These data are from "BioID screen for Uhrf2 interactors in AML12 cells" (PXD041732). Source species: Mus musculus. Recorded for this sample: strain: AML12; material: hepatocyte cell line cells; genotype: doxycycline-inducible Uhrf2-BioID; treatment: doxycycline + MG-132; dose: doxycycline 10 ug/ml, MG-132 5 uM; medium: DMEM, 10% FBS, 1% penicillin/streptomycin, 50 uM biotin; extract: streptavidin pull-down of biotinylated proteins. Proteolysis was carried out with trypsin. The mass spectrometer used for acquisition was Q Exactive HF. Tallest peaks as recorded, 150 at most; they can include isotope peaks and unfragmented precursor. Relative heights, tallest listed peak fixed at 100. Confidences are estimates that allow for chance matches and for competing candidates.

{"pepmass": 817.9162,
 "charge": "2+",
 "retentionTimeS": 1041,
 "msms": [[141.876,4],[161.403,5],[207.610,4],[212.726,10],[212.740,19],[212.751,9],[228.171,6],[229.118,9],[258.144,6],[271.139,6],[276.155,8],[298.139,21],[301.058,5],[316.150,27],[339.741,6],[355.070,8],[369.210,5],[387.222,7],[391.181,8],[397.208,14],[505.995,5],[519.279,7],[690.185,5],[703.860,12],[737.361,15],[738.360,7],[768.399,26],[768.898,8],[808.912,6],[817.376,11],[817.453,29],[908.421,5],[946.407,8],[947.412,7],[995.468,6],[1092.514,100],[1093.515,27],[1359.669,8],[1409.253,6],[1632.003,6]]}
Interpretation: IDSVKPSSSSQKDEK [99%]
Chemical formula: C67H115N19O28; Theoretical neutral mass: 1633.8159 Da; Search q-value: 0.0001; Precursor neutral mass: 1633.818 Da
Peak labels: {"228.171": "int(VK)", "229.118": "b2", "258.144": "y2-H2O", "276.155": "y2", "298.139": "b3-H2O", "316.150": "b3", "391.181": "y3", "397.208": "b4-H2O", "519.279": "y4", "703.860": "y13(2+)", "808.912": "p-H2O(2+)", "908.421": "y8", "995.468": "y9", "1092.514": "y10", "1093.515": "y10 iso1", "1359.669": "b13"}